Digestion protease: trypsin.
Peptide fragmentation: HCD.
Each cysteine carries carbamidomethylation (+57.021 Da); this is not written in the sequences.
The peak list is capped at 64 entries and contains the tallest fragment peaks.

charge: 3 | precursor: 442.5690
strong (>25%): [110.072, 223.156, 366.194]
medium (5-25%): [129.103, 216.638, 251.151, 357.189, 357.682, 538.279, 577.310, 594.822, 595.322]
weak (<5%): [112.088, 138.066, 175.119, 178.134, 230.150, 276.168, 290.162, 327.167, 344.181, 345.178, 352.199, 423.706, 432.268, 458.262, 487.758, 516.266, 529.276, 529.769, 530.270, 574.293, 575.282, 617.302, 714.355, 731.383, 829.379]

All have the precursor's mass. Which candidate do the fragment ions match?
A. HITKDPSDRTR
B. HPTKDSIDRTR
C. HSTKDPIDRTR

A; HITKDPSDRTR.

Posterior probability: 99%
Annotated peaks:
* 175.119 = y1
* 276.168 = y2
* 432.268 = y3
* 216.638 = y3 2+
* 731.383 = y6
* 366.194 = y6 2+
* 423.706 = y7 2+
* 487.758 = y8 2+
* 538.279 = y9 2+
* 594.822 = y10 2+
* 251.151 = b2
* 352.199 = b3
* 595.322 = b5
* 530.270 = y4-NH3
* 617.302 = y5-NH3
* 714.355 = y6-NH3
* 357.189 = y6-H2O 2+
* 357.682 = y6-NH3 2+
* 829.379 = y7-NH3
* 529.769 = y9-NH3 2+
* 577.310 = b5-H2O
* 223.156 = a2
* 230.150 = TK internal
* 327.167 = TKD-H2O internal
* 345.178 = TKD internal
* 458.262 = ITKD internal
* 110.072 = Imm-H
* 112.088 = Imm-R-NH3